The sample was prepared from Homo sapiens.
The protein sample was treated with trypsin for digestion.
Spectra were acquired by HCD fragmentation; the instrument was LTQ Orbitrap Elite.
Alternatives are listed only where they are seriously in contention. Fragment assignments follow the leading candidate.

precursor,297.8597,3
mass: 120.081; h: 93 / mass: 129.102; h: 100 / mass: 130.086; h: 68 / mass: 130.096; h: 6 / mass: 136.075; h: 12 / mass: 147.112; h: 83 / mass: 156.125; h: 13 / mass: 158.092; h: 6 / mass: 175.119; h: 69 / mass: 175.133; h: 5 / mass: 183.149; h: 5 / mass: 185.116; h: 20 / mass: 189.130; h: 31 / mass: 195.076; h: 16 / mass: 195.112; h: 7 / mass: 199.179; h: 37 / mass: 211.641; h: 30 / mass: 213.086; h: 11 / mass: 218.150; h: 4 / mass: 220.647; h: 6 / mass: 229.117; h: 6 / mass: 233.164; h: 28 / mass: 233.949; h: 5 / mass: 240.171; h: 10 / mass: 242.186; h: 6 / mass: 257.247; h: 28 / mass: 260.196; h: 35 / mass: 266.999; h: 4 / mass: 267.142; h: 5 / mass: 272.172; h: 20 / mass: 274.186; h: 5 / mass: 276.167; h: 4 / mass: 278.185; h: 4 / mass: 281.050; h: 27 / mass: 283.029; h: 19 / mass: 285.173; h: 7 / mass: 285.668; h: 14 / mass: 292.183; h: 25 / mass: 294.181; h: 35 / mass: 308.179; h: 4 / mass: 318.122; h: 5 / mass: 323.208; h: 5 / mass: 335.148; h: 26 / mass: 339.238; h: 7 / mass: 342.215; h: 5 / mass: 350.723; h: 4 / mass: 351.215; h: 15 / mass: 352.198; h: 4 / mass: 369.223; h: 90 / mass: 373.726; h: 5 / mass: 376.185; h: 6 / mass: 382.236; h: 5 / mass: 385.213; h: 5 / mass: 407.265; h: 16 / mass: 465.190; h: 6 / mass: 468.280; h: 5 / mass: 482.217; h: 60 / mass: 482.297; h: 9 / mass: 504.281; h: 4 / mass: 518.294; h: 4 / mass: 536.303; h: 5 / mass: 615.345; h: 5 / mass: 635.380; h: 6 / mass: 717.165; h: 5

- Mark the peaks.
  147.112 (y1); 260.196 (y2); 407.265 (y3); 536.303 (y4); 635.380 (y5); 382.236 (y6++); 129.102 (b2++); 130.086 (y1-NH3); 242.186 (y2-H2O); 518.294 (y4-H2O); 373.726 (y6-NH3++); 240.171 (b2-NH3); 339.238 (b3-NH3); 468.280 (b4-NH3); 615.345 (b5-NH3); 308.179 (b5-NH3++); 292.183 (precursor-NH3+++); 376.185 (VEF internal); 504.281 (KVEF internal); 120.081 (immonium F)

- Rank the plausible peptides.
  KKVEFLK
Confidence: 0.99

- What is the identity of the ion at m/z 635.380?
  You are looking at y5 at m/z 635.380, which corresponds to the last 5 residues (VEFLK), charge 1+.

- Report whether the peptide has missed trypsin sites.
  Number missed: 2, directly after K1 and K2.